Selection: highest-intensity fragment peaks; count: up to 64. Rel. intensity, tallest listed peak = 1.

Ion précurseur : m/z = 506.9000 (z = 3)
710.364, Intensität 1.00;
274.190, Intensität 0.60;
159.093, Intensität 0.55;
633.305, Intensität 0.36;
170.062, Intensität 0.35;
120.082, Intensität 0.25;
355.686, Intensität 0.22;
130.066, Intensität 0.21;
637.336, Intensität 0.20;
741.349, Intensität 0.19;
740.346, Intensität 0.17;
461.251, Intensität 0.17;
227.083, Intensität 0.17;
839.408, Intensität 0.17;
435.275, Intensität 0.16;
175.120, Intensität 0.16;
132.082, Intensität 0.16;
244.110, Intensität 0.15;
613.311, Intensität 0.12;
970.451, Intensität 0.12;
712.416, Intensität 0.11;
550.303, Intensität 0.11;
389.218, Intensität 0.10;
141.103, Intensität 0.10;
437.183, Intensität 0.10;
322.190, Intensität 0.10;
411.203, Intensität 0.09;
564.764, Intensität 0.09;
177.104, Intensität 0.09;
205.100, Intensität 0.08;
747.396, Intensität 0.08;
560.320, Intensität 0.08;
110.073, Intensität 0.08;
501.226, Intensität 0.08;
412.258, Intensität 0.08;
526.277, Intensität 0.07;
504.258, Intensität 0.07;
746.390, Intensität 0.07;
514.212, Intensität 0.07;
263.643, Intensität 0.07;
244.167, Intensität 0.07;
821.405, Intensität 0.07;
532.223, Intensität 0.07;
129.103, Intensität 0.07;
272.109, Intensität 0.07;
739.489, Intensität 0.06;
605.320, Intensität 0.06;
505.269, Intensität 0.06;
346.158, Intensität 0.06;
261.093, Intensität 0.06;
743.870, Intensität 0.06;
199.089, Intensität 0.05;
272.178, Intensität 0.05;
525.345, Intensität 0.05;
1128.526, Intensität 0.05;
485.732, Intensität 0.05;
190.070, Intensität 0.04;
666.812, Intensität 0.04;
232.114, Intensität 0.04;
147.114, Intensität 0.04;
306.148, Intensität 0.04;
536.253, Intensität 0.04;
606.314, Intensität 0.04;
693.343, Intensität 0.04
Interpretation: WGFGTMQ(+0.98)PSHDVR (99%)
Mods: deamidation on Q7 | Chemical formula: C67H95N19O20S | Theoretical neutral mass: 1517.6721 Da | Matched intensity: 54% | Bonds covered: 12 of 12 | Source protein: 7-alpha-hydroxycholest-4-en-3-one 12-alpha-hydroxylase (CYP8B1, Q9UNU6) | Location: 480-492 | Taxon: Homo sapiens | Precursor neutral mass: 1517.678 Da | Stretches of unproven order: none
Annotation:
710.364, Intensität 1.00 [y(6)];
274.190, Intensität 0.60 [y(2)];
159.093, Intensität 0.55 [W immonium];
633.305, Intensität 0.36 [?];
170.062, Intensität 0.35 [?];
120.082, Intensität 0.25 [F immonium];
355.686, Intensität 0.22 [y(6)²⁺];
130.066, Intensität 0.21 [?];
637.336, Intensität 0.20 [?];
741.349, Intensität 0.19 [?];
740.346, Intensität 0.17 [?];
461.251, Intensität 0.17 [?];
227.083, Intensität 0.17 [?];
839.408, Intensität 0.17 [y(7)];
435.275, Intensität 0.16 [?];
175.120, Intensität 0.16 [y(1)];
132.082, Intensität 0.16 [?];
244.110, Intensität 0.15 [b(2)];
613.311, Intensität 0.12 [y(5)];
970.451, Intensität 0.12 [y(8)];
712.416, Intensität 0.11 [?];
550.303, Intensität 0.11 [?];
389.218, Intensität 0.10 [y(3)];
141.103, Intensität 0.10 [?];
437.183, Intensität 0.10 [internal-PSHD];
322.190, Intensität 0.10 [?];
411.203, Intensität 0.09 [y(7)-H2O²⁺];
564.764, Intensität 0.09 [y(10)²⁺];
177.104, Intensität 0.09 [internal-GF-CO];
205.100, Intensität 0.08 [internal-GF];
747.396, Intensität 0.08 [?];
560.320, Intensität 0.08 [?];
110.073, Intensität 0.08 [H immonium];
501.226, Intensität 0.08 [p-NH3³⁺];
412.258, Intensität 0.08 [?];
526.277, Intensität 0.07 [y(4)];
504.258, Intensität 0.07 [?];
746.390, Intensität 0.07 [?];
514.212, Intensität 0.07 [?];
263.643, Intensität 0.07 [y(4)²⁺];
244.167, Intensität 0.07 [?];
821.405, Intensität 0.07 [y(7)-H2O];
532.223, Intensität 0.07 [?];
129.103, Intensität 0.07 [?];
272.109, Intensität 0.07 [?];
739.489, Intensität 0.06 [?];
605.320, Intensität 0.06 [?];
505.269, Intensität 0.06 [?];
346.158, Intensität 0.06 [?];
261.093, Intensität 0.06 [internal-MQ(+0.98)];
743.870, Intensität 0.06 [?];
199.089, Intensität 0.05 [?];
272.178, Intensität 0.05 [?];
525.345, Intensität 0.05 [?];
1128.526, Intensität 0.05 [y(10)];
485.732, Intensität 0.05 [y(8)²⁺];
190.070, Intensität 0.04 [?];
666.812, Intensität 0.04 [y(12)²⁺];
232.114, Intensität 0.04 [?];
147.114, Intensität 0.04 [?];
306.148, Intensität 0.04 [internal-FGT];
536.253, Intensität 0.04 [y(9)²⁺];
606.314, Intensität 0.04 [?];
693.343, Intensität 0.04 [y(6)-NH3]

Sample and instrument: The origin of the sample is Homo sapiens. Cleaved with trypsin. MS2 fragmentation method: HCD.